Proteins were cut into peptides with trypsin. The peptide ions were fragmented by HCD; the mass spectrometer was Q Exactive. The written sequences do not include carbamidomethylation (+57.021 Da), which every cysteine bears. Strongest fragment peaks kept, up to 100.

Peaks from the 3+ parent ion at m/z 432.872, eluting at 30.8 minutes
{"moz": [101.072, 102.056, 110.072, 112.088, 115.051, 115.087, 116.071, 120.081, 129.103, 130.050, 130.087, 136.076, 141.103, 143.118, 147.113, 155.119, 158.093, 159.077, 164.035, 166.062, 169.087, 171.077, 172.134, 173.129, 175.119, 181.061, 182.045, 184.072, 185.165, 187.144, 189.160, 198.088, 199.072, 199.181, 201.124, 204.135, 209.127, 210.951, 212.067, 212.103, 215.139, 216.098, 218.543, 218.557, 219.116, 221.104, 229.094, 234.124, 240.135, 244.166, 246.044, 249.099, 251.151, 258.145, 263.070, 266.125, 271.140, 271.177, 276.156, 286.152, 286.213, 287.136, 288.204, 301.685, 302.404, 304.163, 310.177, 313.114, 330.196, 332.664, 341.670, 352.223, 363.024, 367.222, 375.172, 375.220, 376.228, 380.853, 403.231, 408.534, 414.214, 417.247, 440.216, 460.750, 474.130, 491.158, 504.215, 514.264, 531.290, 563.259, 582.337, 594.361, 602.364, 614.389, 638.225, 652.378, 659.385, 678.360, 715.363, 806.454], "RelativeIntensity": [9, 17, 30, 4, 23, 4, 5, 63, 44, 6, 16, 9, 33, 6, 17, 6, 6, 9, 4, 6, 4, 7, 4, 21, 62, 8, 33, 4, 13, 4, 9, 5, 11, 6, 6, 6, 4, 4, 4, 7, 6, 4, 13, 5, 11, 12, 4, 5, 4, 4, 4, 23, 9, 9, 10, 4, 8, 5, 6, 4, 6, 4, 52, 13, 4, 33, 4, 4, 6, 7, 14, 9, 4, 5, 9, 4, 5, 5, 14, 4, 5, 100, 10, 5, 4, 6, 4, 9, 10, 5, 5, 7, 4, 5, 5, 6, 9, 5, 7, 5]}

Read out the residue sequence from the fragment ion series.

The neutral mass calculated from the precursor m/z 432.872 and charge 3+ is 1295.594 Da.

y ions, from the C-terminus, starting at water plus a proton (19.018):
y1 175.119: +156.101 = R
y2 304.163: +129.044 = E
y3 417.247: +113.084 = L/I
y(n) 659.385: +242.138 = a gap that may be E + L/I, or K + N (this step gives no order)
y(n) 806.454: +147.069 = F
Difference between MH+ and the last y ion: 490.15 = an unread stretch

b ladder, starting at 1.007 for a proton, read from the N-terminus:
b2 263.070: +262.063 = a gap that may be D + M(+15.99), or M + M (this step gives no order)
b4 491.158: +228.088 = a gap that may be M + P, or N + N (this step gives no order)
b5 638.225: +147.067 = F

So far the sequence reads [gap 262.063][gap 228.088]F[gap 242.138]LER, with masses in place of the unread parts. I and L are not distinguished.

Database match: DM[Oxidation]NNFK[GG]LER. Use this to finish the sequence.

Gap 262.063 -> DM[Oxidation] (262.062)
Gap 228.088 -> NN (228.086)
Gap 242.138 -> K[GG] (242.138)
Total: 1295.593 Da calculated, 1295.594 Da from the precursor.

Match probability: 99%
Peak identities: {"102.056": "immonium E", "112.088": "immonium R-NH3", "120.081": "immonium F", "158.093": "y1-NH3", "175.119": "y1", "199.072": "b2-CH4SO", "209.127": "y3^2+", "263.070": "b2", "286.152": "y2-H2O", "287.136": "y2-NH3", "304.163": "y2", "313.114": "b3-CH4SO", "330.196": "y4^2+", "417.247": "y3", "460.750": "y6^2+", "474.130": "b4-NH3", "491.158": "b4", "638.225": "b5", "659.385": "y4", "806.454": "y5"}